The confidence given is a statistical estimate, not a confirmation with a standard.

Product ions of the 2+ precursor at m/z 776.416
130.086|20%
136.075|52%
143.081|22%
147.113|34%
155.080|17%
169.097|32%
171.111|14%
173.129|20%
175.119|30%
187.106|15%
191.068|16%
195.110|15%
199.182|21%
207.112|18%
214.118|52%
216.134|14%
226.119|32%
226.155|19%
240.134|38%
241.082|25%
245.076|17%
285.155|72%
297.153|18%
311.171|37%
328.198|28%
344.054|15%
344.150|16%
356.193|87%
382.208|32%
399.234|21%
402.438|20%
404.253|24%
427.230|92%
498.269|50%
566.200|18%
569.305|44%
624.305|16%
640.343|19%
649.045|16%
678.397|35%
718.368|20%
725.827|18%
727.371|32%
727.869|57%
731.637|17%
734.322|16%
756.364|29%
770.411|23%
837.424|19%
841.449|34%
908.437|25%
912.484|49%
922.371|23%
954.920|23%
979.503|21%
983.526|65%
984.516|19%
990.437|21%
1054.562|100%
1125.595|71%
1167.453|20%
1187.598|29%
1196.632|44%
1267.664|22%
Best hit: AAAAAAAAASAPAAPRSR 99%
Modifications: none
Formula: C64H110N24O21
Calculated monoisotopic mass: 1550.8277 Da
Intensity explained: 51%
Backbone bonds with an ion: 10 of 17
Species: Mus musculus
Observed mass: 1550.817 Da
Specificity: one end was not made by the enzyme
Residues whose order the peaks leave open: A11-S17
Peak labels: {"143.08": "b2", "169.10": "int(AP)", "175.12": "y1", "214.12": "b3", "240.13": "int(APA)", "285.16": "b4", "311.17": "int(APAA)", "328.20": "a5", "356.19": "b5", "399.23": "a6", "427.23": "b6", "498.27": "b7", "569.31": "b8", "640.34": "b9", "727.37": "b10", "912.48": "y9", "983.53": "y10", "1054.56": "y11", "1125.60": "y12", "1196.63": "y13", "1267.66": "y14"}

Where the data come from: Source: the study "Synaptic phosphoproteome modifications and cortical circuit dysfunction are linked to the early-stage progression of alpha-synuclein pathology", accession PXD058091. Organism: Mus musculus. The sample: strain: C57; material: sensorimotor cortex homogenate; treatment: alpha-synuclein preformed fibrils; time: 3 months post-injection; extract: phosphopeptide enrichment (PolyMAC). The digesting enzyme was trypsin. The fragmentation method was HCD, and the measurements were made on Orbitrap Fusion Lumos.